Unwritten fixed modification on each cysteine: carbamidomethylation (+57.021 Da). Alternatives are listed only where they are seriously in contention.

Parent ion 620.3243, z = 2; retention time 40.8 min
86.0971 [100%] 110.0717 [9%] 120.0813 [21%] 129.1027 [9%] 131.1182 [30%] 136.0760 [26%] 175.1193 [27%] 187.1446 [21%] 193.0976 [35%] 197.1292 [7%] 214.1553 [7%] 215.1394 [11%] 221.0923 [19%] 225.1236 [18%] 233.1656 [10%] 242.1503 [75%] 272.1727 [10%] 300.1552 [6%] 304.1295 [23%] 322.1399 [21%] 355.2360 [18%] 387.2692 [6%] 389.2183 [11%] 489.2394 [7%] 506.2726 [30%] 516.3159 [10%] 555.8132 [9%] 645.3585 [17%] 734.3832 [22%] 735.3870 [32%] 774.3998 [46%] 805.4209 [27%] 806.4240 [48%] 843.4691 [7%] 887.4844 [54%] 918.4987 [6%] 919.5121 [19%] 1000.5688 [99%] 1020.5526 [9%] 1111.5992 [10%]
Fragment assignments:
- 175.1193: y1
- 506.2726: y4
- 805.4209: y7
- 918.4987: y8
- 221.0923: b2
- 322.1399: b3
- 304.1295: b3-H2O
- 193.0976: a2
- 300.1552: internal LAD
- 86.0971: L/I immonium
- 136.0760: Y immonium
Interpretation: GYTLADLPAYR, 99%
Mods: none
Molecular formula: C57H86N14O17
Calculated mass: 1238.6295 Da
Precursor mass error: +3.6 ppm
Matched intensity: 33%
Backbone bonds with an ion: 5 of 10
Precursor neutral mass: 1238.634 Da

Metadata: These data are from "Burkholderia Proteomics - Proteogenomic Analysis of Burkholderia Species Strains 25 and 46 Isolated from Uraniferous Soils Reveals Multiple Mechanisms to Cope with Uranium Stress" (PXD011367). Organism of origin: Burkholderia sp. H5.7(2011). Conditions of this sample: strain: SRS-46; genome: SAMN08567954; material: cells; treatment: untreated (no uranium); dose: 0 µM uranium; time: 1 day; medium: 4 M medium with 0.04% yeast extract. The peptides result from digestion with trypsin. Acquisition instrument: Q Exactive.